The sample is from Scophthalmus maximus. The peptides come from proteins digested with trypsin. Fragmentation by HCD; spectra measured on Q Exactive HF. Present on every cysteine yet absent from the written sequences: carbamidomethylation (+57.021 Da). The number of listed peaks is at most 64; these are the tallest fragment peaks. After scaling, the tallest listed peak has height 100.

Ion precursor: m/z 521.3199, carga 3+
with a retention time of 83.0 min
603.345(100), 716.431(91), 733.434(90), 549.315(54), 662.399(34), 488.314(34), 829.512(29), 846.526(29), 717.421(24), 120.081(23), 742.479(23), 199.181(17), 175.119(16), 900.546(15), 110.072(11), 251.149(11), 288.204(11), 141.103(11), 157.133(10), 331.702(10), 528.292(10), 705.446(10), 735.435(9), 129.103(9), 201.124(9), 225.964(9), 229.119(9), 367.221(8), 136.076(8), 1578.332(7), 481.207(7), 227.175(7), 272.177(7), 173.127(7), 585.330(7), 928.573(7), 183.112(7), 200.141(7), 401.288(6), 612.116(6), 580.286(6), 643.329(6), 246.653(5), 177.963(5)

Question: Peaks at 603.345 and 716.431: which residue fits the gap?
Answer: It works out to 113.086, which fits leucine or isoleucine (L/I) (residue mass 113.084).

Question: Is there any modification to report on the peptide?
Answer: No, there is none to report.

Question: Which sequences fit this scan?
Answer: HLLQGLALLDSLLR (99%)

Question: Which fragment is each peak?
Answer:
175.12 y1
288.20 y2
401.29 y3
488.31 y4
603.35 y5
716.43 y6
829.51 y7
900.55 y8
251.15 b2
246.65 b4^2
549.32 b5
662.40 b6
331.70 b6^2
733.43 b7
367.22 b7^2
846.53 b8
585.33 y5-18
173.13 int SL-28
183.11 int SL-18
199.18 int LL-28
201.12 int SL
227.18 int LL
229.12 int LD
110.07 imm. H

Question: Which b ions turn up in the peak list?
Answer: b2, b4, b5, b6, b7 and b8.

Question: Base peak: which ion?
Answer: The ion at m/z 603.345 is y5, corresponding to the last 5 residues (DSLLR), charge 1+.

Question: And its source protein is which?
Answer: Uncharacterized protein (SMAX5B_018451, A0A2U9C9F1), residues 1203 to 1216; number of other genes with the same peptide: 1.

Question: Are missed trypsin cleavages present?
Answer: No missed sites.